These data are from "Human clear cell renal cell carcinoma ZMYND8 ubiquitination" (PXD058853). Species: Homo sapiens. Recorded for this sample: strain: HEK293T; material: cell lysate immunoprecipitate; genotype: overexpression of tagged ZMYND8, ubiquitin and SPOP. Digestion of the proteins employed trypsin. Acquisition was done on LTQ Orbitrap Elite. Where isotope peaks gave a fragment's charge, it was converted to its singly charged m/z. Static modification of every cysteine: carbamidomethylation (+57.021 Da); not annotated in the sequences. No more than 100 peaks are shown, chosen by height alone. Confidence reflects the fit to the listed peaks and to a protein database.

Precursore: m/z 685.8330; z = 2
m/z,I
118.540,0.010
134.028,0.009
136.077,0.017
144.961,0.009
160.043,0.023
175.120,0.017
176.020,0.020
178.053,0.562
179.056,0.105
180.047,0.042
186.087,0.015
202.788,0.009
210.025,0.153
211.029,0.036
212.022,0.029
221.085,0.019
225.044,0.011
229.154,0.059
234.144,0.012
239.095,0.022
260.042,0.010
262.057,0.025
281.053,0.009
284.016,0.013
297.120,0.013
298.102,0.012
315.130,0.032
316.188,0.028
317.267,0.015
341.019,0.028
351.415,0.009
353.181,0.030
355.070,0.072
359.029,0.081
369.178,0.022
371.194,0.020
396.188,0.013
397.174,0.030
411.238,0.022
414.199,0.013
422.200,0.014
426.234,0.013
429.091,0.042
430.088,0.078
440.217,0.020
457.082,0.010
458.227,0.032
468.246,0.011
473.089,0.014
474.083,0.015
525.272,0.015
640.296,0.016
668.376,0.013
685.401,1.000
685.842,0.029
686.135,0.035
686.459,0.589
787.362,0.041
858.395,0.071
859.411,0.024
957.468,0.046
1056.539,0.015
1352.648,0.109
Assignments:
y2 +SK	234.144
y4 +YQ	525.272
y5 +D	640.296
y6 +F	787.362
y7 +A	858.395
y8 +V	957.468
y9 +V	1056.539
b2 +QG	186.087
b3 +E	315.130
b4 +V	414.199
b3-H2O	297.120
b3-NH3	298.102
b4-H2O	396.188
b4-NH3	397.174
imm Y	136.077
Candidate: QGEVVAFDYQSK 99%
Intensity explained: 9%
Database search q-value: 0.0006
Taxon: Homo sapiens
Peptide ends: one end was not made by the enzyme